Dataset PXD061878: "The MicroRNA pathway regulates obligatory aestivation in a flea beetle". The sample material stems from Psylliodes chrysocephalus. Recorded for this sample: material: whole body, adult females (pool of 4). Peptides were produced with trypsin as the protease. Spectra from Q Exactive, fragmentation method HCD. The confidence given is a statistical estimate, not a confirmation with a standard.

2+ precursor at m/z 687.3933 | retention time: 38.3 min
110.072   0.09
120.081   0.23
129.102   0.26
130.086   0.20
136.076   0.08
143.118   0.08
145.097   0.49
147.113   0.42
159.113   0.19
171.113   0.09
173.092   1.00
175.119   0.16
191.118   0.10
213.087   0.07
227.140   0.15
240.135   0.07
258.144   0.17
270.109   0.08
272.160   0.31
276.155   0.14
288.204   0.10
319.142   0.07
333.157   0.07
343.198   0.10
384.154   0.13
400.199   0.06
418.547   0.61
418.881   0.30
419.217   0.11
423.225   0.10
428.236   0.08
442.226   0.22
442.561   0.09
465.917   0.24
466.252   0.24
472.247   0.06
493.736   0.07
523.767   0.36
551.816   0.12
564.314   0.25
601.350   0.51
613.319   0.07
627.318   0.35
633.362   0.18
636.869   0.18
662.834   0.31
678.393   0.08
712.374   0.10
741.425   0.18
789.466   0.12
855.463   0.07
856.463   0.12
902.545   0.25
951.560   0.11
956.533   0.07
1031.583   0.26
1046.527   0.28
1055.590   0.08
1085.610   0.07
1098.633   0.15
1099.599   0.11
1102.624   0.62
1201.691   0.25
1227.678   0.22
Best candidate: TAVAELRPLFEK (near certain, 99%)
Modified residues: none
Elemental formula: C63H104N16O18
Intensity explained: 55%
Cleavages seen: 10 of 11
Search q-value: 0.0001
Organism: Psylliodes chrysocephalus
Observed mass: 1372.772 Da
Order not fixed by the main ion series: P8-L9
Assignments: immonium F = 120.081, y1-H2O = 129.102, y1-NH3 = 130.086, int AV-CO = 143.118, a2 = 145.097, y1 = 147.113, int AV = 171.113, b2 = 173.092, y2-H2O = 258.144, b3 = 272.160, y2 = 276.155, b4 = 343.198, y3 = 423.225, y9^2 = 551.816, y10^2 = 601.350, y5 = 633.362, y11^2 = 636.869, p-H2O^2 = 678.393, b7 = 741.425, y6 = 789.466, y7 = 902.545, b9 = 951.560, y8 = 1031.583, b10 = 1098.633, y9 = 1102.624, y10 = 1201.691, b11 = 1227.678